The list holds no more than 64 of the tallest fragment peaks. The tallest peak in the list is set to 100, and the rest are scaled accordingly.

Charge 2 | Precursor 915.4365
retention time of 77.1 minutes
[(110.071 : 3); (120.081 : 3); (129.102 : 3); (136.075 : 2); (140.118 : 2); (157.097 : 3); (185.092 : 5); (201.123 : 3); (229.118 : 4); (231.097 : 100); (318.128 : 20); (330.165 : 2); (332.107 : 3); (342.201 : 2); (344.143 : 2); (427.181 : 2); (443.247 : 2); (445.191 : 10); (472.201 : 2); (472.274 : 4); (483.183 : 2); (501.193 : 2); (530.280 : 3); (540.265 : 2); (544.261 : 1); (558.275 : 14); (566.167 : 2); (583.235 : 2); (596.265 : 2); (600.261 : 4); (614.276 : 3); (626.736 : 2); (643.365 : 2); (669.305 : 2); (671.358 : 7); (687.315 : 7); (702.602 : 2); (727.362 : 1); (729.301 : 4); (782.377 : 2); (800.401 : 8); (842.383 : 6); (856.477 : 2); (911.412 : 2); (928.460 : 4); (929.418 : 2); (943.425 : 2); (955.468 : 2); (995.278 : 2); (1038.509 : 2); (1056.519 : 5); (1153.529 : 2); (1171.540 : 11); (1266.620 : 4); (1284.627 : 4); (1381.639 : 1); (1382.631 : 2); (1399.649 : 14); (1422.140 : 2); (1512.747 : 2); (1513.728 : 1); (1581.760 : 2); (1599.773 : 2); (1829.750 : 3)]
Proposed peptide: IDTDLLEQQDIDLSPD (0.99)
Chemical formula: C77H124N18O33; Calculated mass: 1828.8578 Da; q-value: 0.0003; Source protein: Pecanex-like protein (PCNX1, F1MXC4); Position in protein: 940-955; Taxon: Bos taurus; Neutral mass: 1828.858 Da; Residues the ladder does not order: I1-D2, P15-D16
Labelled peaks:
157.097 → internal-SP-CO
185.092 → internal-SP
201.123 → a2
229.118 → b2
231.097 → y2
318.128 → y3
330.165 → b3
332.107 → internal-DTD
342.201 → internal-DLL
344.143 → internal-DID
427.181 → b4-H2O
443.247 → internal-TDLL
445.191 → b4
472.201 → internal-QDID
501.193 → internal-EQQD
530.280 → a5
540.265 → b5-H2O
558.275 → b5
643.365 → a6
671.358 → b6
800.401 → b7
928.460 → b8
1038.509 → b9-H2O
1056.519 → b9
1153.529 → b10-H2O
1171.540 → b10
1266.620 → b11-H2O
1284.627 → b11
1381.639 → b12-H2O
1382.631 → b12-NH3
1399.649 → b12
1512.747 → b13
1581.760 → b14-H2O
1599.773 → b14

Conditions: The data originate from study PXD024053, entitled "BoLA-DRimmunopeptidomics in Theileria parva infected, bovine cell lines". The sample material stems from Bos taurus. No enzymatic digestion preceded the measurement of these peptides.